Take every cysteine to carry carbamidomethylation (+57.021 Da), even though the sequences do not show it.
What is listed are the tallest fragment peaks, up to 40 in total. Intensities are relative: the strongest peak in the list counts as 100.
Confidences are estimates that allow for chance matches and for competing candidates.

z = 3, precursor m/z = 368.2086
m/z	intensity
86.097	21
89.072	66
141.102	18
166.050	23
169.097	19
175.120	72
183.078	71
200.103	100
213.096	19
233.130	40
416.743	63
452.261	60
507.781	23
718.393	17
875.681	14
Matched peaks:
- 175.120: y1 +R
- 416.743: y7 2+
- 452.261: y8 2+ +A
- 200.103: b2 +AQ
- 718.393: y6-NH3
- 507.781: y9-NH3 2+
- 183.078: b2-NH3
- 141.102: int AP-CO
- 169.097: int AP
Possible identities:
1. AQAPYAAVRR: 90%
Modified residues: none
Molecular formula: C48H79N17O13
Mass error: -0.3 ppm
Matched intensity: 71%
Bonds covered: 3 of 9
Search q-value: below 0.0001
From protein: Xaa-Pro aminopeptidase (F6W70_05575, A0AAD3ZZT5)
Observed mass: 1101.604 Da

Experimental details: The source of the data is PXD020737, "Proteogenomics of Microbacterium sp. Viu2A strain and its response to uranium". Organism of origin: Microbacterium sp. Sample conditions: strain: Viu2A. Digest: trypsin. Run on Q Exactive HF.